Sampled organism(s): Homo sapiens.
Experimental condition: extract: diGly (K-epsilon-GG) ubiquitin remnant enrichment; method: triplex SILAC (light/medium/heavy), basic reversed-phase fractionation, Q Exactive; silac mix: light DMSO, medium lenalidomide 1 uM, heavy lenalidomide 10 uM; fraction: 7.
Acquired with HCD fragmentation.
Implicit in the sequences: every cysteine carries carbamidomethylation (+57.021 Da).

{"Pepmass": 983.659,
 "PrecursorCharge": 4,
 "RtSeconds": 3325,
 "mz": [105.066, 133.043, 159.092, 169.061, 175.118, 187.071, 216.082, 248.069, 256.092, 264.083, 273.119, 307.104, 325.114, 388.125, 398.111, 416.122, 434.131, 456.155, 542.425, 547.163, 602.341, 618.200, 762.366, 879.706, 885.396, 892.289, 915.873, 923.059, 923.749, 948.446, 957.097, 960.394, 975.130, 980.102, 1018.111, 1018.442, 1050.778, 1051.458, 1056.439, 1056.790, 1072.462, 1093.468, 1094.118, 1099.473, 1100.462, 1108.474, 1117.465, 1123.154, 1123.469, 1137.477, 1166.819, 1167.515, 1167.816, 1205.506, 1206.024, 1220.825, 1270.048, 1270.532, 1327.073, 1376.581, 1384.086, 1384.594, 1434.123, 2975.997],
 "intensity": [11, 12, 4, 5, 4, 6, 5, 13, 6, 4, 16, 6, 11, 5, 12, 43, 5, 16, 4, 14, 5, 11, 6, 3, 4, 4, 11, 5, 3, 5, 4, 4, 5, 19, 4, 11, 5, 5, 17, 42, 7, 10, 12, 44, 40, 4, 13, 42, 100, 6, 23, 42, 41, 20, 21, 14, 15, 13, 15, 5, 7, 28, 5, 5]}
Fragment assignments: y26 3+ at 1099.47; b4-H2O at 416.12; y27 3+ at 1123.15; y28 3+ at 1166.82; y18 2+ at 1205.51; y25 3+ at 1056.44; y19 2+ at 1270.05; b5-H2O at 547.16; Imm-C(cam) at 133.04; y24 3+ M+1 at 1018.44; b6-H2O at 618.20; y21 2+ at 1384.09; y16 2+ at 1072.46; b3-H2O at 256.09; b2 at 187.07; b4 at 434.13; y21 3+ at 923.06; b2-H2O at 169.06; y24 3+ at 1018.11; Imm-W at 159.09
Rank 1: EGSCMAEDDAVDIEHEN[Deamidated]NNRFEEYEWCGQKRI
Estimated probability: 20%
Also possible: EGSCMAEDDAVDIEHENNN[Deamidated]RFEEYEWCGQKRI, probability 15%; EGSCMAEDDAVDIEHENN[Deamidated]NRFEEYEWCGQKRI, probability 15%; EGSCMAEDDAVDIEHENNNRFEEYEWCGQ[Deamidated]KRI, probability 10%
Precursor neutral mass: 3930.607 Da